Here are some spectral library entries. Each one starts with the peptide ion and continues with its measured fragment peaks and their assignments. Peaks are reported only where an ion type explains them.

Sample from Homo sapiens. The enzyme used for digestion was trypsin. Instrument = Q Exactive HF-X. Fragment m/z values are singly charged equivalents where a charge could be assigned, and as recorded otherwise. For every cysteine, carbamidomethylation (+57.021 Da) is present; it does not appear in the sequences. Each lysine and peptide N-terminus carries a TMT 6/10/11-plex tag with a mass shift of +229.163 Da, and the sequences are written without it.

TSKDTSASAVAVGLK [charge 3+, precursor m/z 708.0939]
<peak mz="143.118" i="4.4"/> int(AV-CO),
<peak mz="171.113" i="4.2"/> int(AV),
<peak mz="230.170" i="100.0"/> cleaved tag,
<peak mz="331.218" i="4.8"/> b1,
<peak mz="376.276" i="46.7"/> y1,
<peak mz="388.254" i="7.9"/> b3++,
<peak mz="489.360" i="12.3"/> y2,
<peak mz="546.381" i="58.7"/> y3,
<peak mz="645.450" i="28.5"/> y4,
<peak mz="716.487" i="35.5"/> y5,
<peak mz="815.555" i="9.9"/> y6,
<peak mz="886.592" i="3.8"/> y7,
<peak mz="890.534" i="45.5"/> b4,
<peak mz="973.628" i="4.4"/> y8,
<peak mz="991.582" i="6.6"/> b5,
<peak mz="1050.619" i="5.6"/> a6,
<peak mz="1078.614" i="14.5"/> b6,
<peak mz="1121.656" i="14.1"/> a7,
<peak mz="1149.652" i="22.5"/> b7,
<peak mz="1208.689" i="18.9"/> a8,
<peak mz="1218.673" i="16.1"/> b8-H2O,
<peak mz="1232.738" i="3.8"/> y11,
<peak mz="1236.684" i="62.4"/> b8,
<peak mz="1279.727" i="25.2"/> a9,
<peak mz="1289.710" i="22.4"/> b9-H2O,
<peak mz="1307.721" i="85.5"/> b9,
<peak mz="1378.794" i="11.1"/> a10,
<peak mz="1388.779" i="2.9"/> b10-H2O,
<peak mz="1406.790" i="56.7"/> b10,
<peak mz="1477.827" i="51.4"/> b11,
<peak mz="1576.895" i="8.0"/> b12,
<peak mz="1729.970" i="29.0"/> b14-NH3,
<peak mz="2122.268" i="68.5"/> p
Est. probability: 99%